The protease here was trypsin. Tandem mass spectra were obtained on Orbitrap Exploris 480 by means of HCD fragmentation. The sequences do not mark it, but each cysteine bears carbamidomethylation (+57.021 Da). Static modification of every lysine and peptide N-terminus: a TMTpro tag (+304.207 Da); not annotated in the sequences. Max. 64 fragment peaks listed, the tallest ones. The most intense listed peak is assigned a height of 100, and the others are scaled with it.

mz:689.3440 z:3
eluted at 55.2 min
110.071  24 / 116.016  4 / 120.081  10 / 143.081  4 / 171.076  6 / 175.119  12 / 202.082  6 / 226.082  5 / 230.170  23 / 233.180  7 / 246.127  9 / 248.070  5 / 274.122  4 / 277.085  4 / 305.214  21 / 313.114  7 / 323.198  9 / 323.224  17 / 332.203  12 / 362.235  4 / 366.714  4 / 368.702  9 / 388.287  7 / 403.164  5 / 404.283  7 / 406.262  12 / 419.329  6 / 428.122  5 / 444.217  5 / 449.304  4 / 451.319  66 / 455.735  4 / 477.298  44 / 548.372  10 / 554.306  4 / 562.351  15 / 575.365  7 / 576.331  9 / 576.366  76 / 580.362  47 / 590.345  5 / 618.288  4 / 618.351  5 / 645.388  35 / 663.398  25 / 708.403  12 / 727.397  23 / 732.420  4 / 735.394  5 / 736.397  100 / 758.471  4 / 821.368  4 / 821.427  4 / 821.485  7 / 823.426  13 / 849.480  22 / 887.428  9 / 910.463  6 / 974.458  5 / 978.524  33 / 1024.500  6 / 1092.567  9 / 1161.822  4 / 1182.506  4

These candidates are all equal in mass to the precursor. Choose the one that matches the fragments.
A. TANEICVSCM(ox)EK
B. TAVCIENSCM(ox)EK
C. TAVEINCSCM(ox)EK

Candidate B, TAVCIENSCM(ox)EK. Matched b and y ions per candidate: 9 for A, 13 for B and 10 for C.

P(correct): 99%
Fragment matches:
202.08,internal NS
246.13,internal CI-CO
248.07,internal SC
274.12,internal CI
277.09,internal M(ox)E
305.21,intact tag
403.16,internal CIE
406.26,b1+
444.22,y4++
449.30,a2+
451.32,y1+
477.30,b2+
548.37,a3+
562.35,y2-H2O+
576.37,b3+
580.36,y2+
663.40,y3-CH4SO+
708.40,a4+
727.40,y3+
736.40,b4+
821.49,a5+
823.43,y4-CH4SO+
849.48,b5+
887.43,y4+
910.46,y5-CH4SO+
974.46,y5+
978.52,b6+
1024.50,y6-CH4SO+
1092.57,b7+